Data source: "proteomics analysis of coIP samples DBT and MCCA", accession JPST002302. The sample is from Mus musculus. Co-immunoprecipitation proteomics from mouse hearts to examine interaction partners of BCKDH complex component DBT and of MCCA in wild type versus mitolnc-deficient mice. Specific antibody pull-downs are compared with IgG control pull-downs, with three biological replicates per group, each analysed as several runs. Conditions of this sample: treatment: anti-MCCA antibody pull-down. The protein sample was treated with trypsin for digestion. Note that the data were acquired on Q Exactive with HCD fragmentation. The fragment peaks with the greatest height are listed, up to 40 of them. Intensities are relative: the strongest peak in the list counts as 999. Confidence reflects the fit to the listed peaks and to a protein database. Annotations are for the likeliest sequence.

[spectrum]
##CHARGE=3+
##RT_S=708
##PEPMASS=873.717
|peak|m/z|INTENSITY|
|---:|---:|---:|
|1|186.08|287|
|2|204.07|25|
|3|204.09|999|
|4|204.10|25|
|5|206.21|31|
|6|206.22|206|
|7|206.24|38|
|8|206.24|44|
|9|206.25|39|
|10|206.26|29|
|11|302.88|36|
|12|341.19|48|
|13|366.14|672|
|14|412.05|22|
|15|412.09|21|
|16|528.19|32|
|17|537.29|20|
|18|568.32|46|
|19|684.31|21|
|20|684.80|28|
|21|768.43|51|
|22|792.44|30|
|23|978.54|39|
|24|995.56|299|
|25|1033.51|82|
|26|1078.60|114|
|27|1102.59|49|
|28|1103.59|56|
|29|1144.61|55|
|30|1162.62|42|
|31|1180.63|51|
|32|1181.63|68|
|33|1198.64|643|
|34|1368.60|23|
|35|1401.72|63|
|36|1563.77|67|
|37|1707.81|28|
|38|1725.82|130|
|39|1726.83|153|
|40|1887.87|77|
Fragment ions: HexNAc at 204.09, HexHexNAc at 366.14, Y1 at 1198.64, Y0 at 995.56, HexNAc-H2O at 186.08, Y4 isotope at 1726.83, Y4 at 1725.82, Y5 at 1887.87, Y3 at 1563.77, Y2 at 1401.72, y7 at 768.43, y3 at 341.19, y5 at 568.32, Hex2HexNAc at 528.19, b7 at 792.44
Proposed sequence: N[Glycan:HexNAc4Hex5]LSLNIHGK isolated at M+1 [very likely]
Chemical formula: C105H176N18O58
Calculated monoisotopic mass: 2617.1376 Da
Intensity explained: 75%
Measured neutral mass: 2618.129 Da (M+1 peak)